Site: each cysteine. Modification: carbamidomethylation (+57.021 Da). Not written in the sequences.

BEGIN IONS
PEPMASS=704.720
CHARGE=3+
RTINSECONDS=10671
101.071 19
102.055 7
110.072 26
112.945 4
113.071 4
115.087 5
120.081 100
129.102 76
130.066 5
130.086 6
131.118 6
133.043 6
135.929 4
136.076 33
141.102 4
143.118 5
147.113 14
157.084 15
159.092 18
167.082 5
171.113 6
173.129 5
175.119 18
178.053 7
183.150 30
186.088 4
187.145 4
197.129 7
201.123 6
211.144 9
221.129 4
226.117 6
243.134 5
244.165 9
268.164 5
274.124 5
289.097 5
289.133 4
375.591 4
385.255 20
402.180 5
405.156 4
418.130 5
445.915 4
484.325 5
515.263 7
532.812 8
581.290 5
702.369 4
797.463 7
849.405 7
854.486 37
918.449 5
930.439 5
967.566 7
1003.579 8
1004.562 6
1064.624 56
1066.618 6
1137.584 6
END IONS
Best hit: LCQIGQFTVPLGGQQVPLR picked at isotope +1
Match confidence: good
Bonds covered: 10 of 18 | Species: Homo sapiens | Precursor neutral mass: 2111.138 Da (M+1 peak) | Order not shown by the fragments: L1-C2, G5-V9, G13-Q15, P17-L18
Peak identities: imm. F 120.081 | y10 1064.624 | y8 854.486 | y3 385.255 | imm. Q 101.071 | y1 175.119 | y10++ 532.812 | y9 967.566 | b4 515.263 | y7 797.463 | imm. C(cam) 133.043 | b3 402.180 | b8-H2O 930.439 | b2 274.124 | y4 484.325 | internal PLG 268.164

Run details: Material from Homo sapiens was analysed. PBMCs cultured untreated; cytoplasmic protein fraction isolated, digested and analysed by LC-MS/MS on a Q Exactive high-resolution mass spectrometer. Sample details: material: peripheral blood mononuclear cells; treatment: untreated control; extract: cytoplasmic proteins; method: LC-MS/MS, Q Exactive. Digestion was done with trypsin. Spectra were acquired by HCD fragmentation.